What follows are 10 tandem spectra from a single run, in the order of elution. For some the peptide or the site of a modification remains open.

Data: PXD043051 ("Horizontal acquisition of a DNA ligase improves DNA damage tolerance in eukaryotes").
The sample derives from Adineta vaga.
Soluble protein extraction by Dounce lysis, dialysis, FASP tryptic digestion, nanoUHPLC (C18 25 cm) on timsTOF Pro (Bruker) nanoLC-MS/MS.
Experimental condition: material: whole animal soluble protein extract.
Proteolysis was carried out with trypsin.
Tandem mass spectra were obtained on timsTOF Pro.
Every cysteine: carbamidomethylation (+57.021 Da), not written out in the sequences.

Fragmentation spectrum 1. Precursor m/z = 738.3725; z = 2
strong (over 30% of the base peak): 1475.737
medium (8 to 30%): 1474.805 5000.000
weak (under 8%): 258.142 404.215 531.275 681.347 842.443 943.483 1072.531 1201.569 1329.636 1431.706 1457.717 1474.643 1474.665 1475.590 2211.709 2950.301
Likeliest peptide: TTGSRPELTEEQK
Probability correct: 90%
Ion assignments: 258.142 -> y2-NH3, 404.215 -> y3, 842.443 -> b8, 943.483 -> b9, 1072.531 -> b10, 1201.569 -> b11, 1329.636 -> b12, 1475.737 -> prec

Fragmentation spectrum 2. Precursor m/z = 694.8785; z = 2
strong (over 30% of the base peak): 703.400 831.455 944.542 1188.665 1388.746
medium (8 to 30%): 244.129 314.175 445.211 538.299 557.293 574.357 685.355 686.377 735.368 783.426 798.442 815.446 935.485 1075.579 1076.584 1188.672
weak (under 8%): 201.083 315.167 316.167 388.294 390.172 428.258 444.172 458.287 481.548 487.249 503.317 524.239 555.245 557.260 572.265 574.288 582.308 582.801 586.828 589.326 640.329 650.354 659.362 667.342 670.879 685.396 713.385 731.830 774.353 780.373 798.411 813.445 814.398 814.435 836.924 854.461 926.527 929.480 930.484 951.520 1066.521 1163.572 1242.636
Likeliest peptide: AELMLQEADKIK
Probability correct: 99%
Ion assignments: 244.129 -> int DK, 314.175 -> b3, 315.167 -> int ADK, 388.294 -> y3, 444.172 -> int QEAD, 445.211 -> b4, 503.317 -> y4, 538.299 -> y9++, 574.357 -> y5, 650.354 -> y11-H2O++, 659.362 -> y11++, 685.396 -> y6-H2O, 686.377 -> y6-NH3, 703.400 -> y6, 813.445 -> y7-H2O, 814.435 -> y7-NH3, 831.455 -> y7, 926.527 -> y8-H2O, 944.542 -> y8, 1075.579 -> y9, 1188.665 -> y10, 1242.636 -> b11, 1388.746 -> prec

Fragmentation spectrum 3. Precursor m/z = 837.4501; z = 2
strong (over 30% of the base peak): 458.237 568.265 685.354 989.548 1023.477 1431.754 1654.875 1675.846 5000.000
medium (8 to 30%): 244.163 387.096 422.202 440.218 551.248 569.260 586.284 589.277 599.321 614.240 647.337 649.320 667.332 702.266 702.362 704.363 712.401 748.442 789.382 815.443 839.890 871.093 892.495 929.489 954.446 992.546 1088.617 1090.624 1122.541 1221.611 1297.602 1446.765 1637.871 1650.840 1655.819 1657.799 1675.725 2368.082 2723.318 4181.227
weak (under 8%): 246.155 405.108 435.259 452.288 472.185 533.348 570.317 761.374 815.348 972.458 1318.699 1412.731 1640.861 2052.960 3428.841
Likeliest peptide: QVQTEVPGSPIFLMK
Probability correct: 90%
Ion assignments: 440.218 -> b4-NH3, 569.260 -> b5-NH3, 586.284 -> b5, 599.321 -> int PGSPIF, 685.354 -> b6, 748.442 -> y6, 892.495 -> y8, 989.548 -> y9, 1088.617 -> y10, 1318.699 -> y12, 1446.765 -> y13

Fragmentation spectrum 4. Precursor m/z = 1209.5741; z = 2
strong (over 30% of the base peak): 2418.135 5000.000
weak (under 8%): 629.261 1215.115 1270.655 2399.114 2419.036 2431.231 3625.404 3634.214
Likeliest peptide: LPDGMDPYTSAPLYCAGVTVYK
Probability correct: 60%
Ion assignments: 629.261 -> b6, 1270.655 -> y11, 2418.135 -> prec

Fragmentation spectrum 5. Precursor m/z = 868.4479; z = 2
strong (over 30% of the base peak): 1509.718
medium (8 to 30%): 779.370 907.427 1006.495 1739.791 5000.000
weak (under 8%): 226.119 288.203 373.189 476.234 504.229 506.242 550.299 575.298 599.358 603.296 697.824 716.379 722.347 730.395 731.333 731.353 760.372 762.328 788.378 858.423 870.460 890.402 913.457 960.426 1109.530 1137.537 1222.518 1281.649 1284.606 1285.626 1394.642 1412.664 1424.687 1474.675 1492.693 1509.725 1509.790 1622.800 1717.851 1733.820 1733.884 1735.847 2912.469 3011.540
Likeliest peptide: IIPQFMVQGGDFDLR
Probability correct: 99%
Ion assignments: 226.119 -> int PQ, 288.203 -> y2, 373.189 -> int PQF, 504.229 -> int PQFM, 506.242 -> int QFMV, 550.299 -> y4, 599.358 -> b5, 603.296 -> int PQFMV, 697.824 -> y12-H2O++, 722.347 -> y6, 730.395 -> b6, 731.353 -> int PQFMVQ, 779.370 -> y7, 890.402 -> y8-NH3, 907.427 -> y8, 1006.495 -> y9, 1137.537 -> y10, 1284.606 -> y11, 1394.642 -> y12-H2O, 1412.664 -> y12, 1492.693 -> y13-NH3, 1509.718 -> y13, 1622.800 -> y14

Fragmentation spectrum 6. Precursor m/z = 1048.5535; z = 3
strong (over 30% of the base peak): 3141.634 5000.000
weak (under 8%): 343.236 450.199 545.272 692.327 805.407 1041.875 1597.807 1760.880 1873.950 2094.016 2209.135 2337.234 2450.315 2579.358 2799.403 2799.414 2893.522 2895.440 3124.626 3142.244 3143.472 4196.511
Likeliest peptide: TFNSVEIKPEM(+15.99)IGHYLGEFSITYKPVK
Probability correct: 60%
Ion assignments: 343.236 -> y3, 450.199 -> b4, 2895.440 -> y25

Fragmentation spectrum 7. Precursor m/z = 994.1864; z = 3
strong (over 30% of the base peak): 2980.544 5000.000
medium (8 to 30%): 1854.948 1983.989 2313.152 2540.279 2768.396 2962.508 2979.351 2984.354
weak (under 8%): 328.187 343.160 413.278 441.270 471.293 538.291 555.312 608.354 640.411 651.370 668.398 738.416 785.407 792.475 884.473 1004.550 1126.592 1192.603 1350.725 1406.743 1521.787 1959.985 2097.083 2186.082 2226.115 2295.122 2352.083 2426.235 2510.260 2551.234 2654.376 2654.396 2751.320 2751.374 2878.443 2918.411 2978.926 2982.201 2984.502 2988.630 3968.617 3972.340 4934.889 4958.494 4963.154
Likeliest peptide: VIDINLSELEPHVNGPFTPDLAHPIDK
Probability correct: 90%
Ion assignments: 328.187 -> b3, 343.160 -> int DIN, 413.278 -> a4, 441.270 -> b4, 538.291 -> b5-NH3, 555.312 -> b5, 651.370 -> b6-NH3, 668.398 -> b6, 884.473 -> b8, 1126.592 -> b10, 1521.787 -> y14, 1854.948 -> y17, 1983.989 -> y18, 2097.083 -> y19, 2226.115 -> y20, 2295.122 -> y21-H2O, 2313.152 -> y21, 2426.235 -> y22, 2540.279 -> y23, 2751.374 -> y25-NH3, 2768.396 -> y25, 2980.544 -> prec

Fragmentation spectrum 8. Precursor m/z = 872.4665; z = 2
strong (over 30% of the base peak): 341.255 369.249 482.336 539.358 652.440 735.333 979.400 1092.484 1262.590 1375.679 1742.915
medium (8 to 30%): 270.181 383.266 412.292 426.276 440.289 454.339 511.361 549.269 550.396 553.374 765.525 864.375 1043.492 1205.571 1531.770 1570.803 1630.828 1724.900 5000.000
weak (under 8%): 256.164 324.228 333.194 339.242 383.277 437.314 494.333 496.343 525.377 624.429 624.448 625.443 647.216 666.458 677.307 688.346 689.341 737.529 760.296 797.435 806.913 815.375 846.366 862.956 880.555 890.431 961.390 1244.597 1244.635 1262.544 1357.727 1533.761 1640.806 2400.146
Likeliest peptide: IVGVLGLIDEGETDWK
Probability correct: 99%
Ion assignments: 256.164 -> int VGV, 270.181 -> b3, 333.194 -> y2, 341.255 -> a4, 369.249 -> b4, 383.266 -> int VLGL, 454.339 -> a5, 482.336 -> b5, 511.361 -> a6, 539.358 -> b6, 549.269 -> y4, 624.448 -> a7, 652.440 -> b7, 688.346 -> y12++, 735.333 -> y6, 737.529 -> a8, 765.525 -> b8, 806.913 -> y15-H2O++, 846.366 -> y7-H2O, 864.375 -> y7, 880.555 -> b9, 961.390 -> y8-H2O, 979.400 -> y8, 1092.484 -> y9, 1205.571 -> y10, 1244.597 -> y11-H2O, 1262.590 -> y11, 1375.679 -> y12, 1531.770 -> y14, 1630.828 -> y15

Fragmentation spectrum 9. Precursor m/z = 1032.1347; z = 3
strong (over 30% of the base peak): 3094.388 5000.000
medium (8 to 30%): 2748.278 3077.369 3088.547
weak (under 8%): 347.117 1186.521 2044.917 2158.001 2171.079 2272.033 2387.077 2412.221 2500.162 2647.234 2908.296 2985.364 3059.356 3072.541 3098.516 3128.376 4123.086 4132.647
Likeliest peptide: WCTFLDNITEELEEKPADTVYDDYK
Probability correct: 90%
Ion assignments: 347.117 -> b2, 1186.521 -> y10, 2044.917 -> y17, 2158.001 -> y18, 2272.033 -> y19, 2387.077 -> y20, 2500.162 -> y21, 2647.234 -> y22, 2748.278 -> y23, 2908.296 -> y24, 3094.388 -> prec

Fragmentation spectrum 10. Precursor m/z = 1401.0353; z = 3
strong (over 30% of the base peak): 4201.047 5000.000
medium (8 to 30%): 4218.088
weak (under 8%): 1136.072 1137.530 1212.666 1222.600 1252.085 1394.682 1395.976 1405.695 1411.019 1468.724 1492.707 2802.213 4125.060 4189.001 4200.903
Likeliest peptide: (-17.03)-QEQVSLGPQIAEGELNFGVAHIYASFNDTFVHVTDLSGK
Probability correct: 60%
Ion assignments: 4201.047 -> prec